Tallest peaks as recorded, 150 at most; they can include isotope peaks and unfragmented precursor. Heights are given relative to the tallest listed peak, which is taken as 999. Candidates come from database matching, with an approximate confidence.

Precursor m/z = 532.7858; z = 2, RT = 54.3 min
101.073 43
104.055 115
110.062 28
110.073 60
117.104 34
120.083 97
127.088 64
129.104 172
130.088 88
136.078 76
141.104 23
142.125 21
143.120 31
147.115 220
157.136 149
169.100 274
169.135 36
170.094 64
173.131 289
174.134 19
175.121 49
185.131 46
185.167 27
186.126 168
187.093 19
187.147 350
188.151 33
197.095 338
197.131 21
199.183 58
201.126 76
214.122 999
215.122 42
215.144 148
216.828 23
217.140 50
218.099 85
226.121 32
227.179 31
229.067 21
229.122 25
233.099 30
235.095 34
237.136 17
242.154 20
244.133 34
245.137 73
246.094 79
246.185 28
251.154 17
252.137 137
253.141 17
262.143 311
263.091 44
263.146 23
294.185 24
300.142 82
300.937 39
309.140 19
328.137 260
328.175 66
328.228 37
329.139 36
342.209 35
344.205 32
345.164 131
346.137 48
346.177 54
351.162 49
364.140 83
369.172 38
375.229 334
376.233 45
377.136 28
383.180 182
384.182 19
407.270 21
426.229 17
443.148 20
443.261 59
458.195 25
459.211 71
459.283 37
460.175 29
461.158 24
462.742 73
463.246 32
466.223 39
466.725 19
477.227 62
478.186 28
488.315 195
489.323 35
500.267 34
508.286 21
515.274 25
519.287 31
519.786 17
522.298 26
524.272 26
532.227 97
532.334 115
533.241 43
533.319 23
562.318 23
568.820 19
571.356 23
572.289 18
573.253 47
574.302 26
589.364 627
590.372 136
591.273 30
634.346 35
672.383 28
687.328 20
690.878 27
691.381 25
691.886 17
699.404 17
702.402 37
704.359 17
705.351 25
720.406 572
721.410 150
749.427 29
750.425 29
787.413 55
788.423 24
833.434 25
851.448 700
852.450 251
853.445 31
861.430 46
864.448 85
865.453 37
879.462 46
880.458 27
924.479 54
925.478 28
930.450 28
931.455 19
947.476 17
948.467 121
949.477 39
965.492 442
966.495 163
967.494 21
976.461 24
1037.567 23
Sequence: VNMMTLLDK
Estimated confidence: confident
Also possible: none
Chemical formula: C45H81N11O14S2
Mass error: +15.4 ppm
Bonds covered: 8 of 8
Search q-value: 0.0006
Protein: Fructose-specific PTS enzymes: IIB component (levE, A0A2X0QLZ7)
Taxon: Brochothrix thermosphacta
Order taken from the database: none
Explained peaks:
| m/z | ion |
|---|---|
| 214.122 | b2 |
| 851.448 | y7 |
| 589.364 | y5 |
| 720.406 | y6 |
| 965.492 | y8 |
| 187.147 | int(TL-CO) |
| 197.095 | b2-NH3 |
| 375.229 | y3 |
| 262.143 | y2 |
| 328.137 | b3-NH3 |
| 852.450 | y7 M+1 |
| 147.115 | y1 |
| 488.315 | y4 |
| 129.104 | y1-H2O |
| 186.126 | a2 |
| 966.495 | y8 M+1 |
| 721.410 | y6 M+1 |
| 215.144 | int(TL) |
| 590.372 | y5 M+1 |
| 345.164 | b3 |
| 948.467 | y8-NH3 |
| 104.055 | M immonium |
| 130.088 | y1-NH3 |
| 218.099 | int(NM-CO) |
| 364.140 | int(MMT) |
| 246.094 | int(NM) |
| 201.126 | int(LD-CO) |
| 477.227 | int(MMTL) |
| 199.183 | int(LL-CO) |
| 376.233 | y3 M+1 |
| 263.091 | int(MM) |
| 949.477 | y8-NH3 M+1 |
| 328.228 | int(TLL) |
| 702.402 | y6-H2O |
| 329.139 | b3-NH3 M+1 |
| 489.323 | y4 M+1 |
| 342.209 | int(LLD) |
| 244.133 | y2-H2O |
| 235.095 | int(MM-CO) |
| 188.151 | int(TL-CO) M+1 |
| 227.179 | int(LL) |
| 233.099 | int(MT) |
| 377.136 | int(NMM) |
| 478.186 | int(NMMT) |
| 524.272 | parent-NH3^2+ |
| 458.195 | b4-H2O |
| 833.434 | y7-H2O |
| 229.122 | int(LD) |
| 571.356 | y5-H2O |
| 263.146 | y2 M+1 |
| 967.494 | y8 M+2 |
| 197.131 | int(TL-H2O) |
| 426.229 | y7^2+ |
| 947.476 | y8-H2O |

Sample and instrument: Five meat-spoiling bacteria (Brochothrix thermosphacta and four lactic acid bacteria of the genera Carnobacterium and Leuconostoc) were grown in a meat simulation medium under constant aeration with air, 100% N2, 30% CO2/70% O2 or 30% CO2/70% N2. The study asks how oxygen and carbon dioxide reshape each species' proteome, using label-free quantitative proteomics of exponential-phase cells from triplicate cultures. Recorded for this sample: material: bacterial cells; medium: meat simulation medium; time: exponential growth phase. Proteins were subjected to digestion with trypsin. Instrument: Q Exactive HF-X; fragmentation: HCD.